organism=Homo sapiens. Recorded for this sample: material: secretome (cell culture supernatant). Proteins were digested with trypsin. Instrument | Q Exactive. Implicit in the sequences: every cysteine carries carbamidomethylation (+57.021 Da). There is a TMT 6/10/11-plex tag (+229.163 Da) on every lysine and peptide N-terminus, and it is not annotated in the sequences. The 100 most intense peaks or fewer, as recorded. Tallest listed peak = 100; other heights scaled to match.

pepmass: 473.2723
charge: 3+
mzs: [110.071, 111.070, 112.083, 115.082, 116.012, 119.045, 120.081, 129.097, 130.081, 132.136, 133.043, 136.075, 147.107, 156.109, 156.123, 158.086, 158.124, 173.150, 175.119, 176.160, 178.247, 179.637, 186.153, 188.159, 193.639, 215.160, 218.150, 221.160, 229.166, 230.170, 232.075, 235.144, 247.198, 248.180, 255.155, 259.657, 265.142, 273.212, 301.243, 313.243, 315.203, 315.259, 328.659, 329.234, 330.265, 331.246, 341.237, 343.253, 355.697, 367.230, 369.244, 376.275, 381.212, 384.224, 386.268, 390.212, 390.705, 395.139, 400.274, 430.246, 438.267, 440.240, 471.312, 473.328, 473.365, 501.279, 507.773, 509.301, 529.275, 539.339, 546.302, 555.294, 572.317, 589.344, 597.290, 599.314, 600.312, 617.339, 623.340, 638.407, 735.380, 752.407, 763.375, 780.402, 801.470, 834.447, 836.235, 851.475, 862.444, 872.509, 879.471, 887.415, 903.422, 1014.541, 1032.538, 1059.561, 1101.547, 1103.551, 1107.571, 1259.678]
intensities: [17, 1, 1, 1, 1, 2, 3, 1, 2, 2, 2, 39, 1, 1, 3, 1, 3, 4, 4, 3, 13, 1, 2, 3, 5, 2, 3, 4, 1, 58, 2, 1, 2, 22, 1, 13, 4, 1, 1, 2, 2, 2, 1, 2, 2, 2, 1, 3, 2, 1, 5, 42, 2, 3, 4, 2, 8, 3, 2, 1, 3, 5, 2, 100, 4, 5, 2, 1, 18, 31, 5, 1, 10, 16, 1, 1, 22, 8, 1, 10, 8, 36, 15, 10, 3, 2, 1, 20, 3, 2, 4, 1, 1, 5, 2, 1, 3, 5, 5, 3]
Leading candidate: RCAYVYK 0.99
PTMs: only the fixed ones; Formula: C59[13C]8H106N14[15N]2O15S; Monoisotopic mass: 1416.7953 Da; Precursor error: -0.2 ppm; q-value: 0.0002; From protein: Large ribosomal subunit protein eL33 (RPL35A, P18077); Position in protein: 46-52; Neutral mass: 1416.795 Da
Labelled peaks: 230.170 -> whole tag; 376.275 -> y1; 136.075 -> immonium Y; 752.407 -> a4; 539.339 -> y2; 600.312 -> b3-NH3; 851.475 -> a5; 529.275 -> b2-NH3; 589.344 -> a3; 763.375 -> b4-NH3; 638.407 -> y3; 780.402 -> b4; 390.705 -> b4++; 617.339 -> b3; 546.302 -> b2; 193.639 -> b1++; 440.240 -> b5++; 265.142 -> b2-NH3++; 386.268 -> b1; 879.471 -> b5; 862.444 -> b5-NH3; 801.470 -> y4; 395.139 -> int CAY; 133.043 -> immonium C(cam); 232.075 -> int CA; 872.509 -> y5; 1032.538 -> y6